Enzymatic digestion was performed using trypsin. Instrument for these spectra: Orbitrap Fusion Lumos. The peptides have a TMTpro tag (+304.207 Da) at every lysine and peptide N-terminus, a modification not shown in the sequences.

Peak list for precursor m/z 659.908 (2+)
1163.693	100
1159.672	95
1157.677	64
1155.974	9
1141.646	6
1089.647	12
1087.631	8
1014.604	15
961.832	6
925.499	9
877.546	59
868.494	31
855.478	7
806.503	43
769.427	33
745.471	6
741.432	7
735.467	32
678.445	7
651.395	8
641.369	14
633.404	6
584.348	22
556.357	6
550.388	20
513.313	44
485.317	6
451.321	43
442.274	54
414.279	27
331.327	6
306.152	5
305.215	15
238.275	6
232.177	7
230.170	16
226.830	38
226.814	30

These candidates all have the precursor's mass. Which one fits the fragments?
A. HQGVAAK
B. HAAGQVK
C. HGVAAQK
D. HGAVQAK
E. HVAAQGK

(B)

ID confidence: confident, 99%
Annotation: 451.321 [y1] | 550.388 [y2] | 678.445 [y3] | 735.467 [y4] | 806.503 [y5] | 877.546 [y6] | 442.274 [b1] | 513.313 [b2] | 584.348 [b3] | 641.369 [b4] | 769.427 [b5] | 868.494 [b6] | 414.279 [a1] | 485.317 [a2] | 556.357 [a3] | 741.432 [a5] | 651.395 [precursor-NH3^2] | 305.215 [cleaved tag]